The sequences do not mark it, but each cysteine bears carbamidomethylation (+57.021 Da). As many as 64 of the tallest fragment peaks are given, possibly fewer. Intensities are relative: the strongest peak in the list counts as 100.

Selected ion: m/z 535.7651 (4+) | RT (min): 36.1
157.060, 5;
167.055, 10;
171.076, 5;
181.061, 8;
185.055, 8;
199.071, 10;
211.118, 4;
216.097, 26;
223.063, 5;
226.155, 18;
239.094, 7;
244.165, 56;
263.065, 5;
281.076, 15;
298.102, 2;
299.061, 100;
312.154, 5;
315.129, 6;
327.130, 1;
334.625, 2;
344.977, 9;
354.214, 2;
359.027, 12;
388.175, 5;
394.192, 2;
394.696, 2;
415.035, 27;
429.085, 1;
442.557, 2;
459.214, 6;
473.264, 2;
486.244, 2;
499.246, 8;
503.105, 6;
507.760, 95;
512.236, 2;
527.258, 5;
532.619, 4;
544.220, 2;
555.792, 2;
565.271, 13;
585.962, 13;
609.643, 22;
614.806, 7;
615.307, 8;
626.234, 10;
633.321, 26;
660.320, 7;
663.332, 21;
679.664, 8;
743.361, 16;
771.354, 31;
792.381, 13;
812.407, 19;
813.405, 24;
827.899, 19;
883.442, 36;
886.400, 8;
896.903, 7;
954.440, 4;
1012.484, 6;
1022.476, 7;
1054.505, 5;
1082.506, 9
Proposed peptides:
#1 NEAACRLPVDARPCTGQPK	high, 90%
Observed mass: 2139.031 Da
Assigned peaks: 507.76: y9(2+) | 244.17: y2 | 216.10: a2 | 663.33: y12(2+) | 226.16: y2-H2O | 565.27: y10(2+) | 499.25: y9-NH3(2+) | 615.31: y11(2+)+i | 614.81: y11(2+) | 315.13: b3 | 459.21: internal AACR | 388.18: internal ACR | 312.15: internal PVD | 442.56: y12(3+) | 298.10: b3-NH3 | 354.21: y3-H2O | 394.19: y7(2+)

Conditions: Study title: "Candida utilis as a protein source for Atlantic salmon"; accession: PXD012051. The biological material was derived from Salmo salar. Peptides were generated by digestion with trypsin. Instrument used: Q Exactive.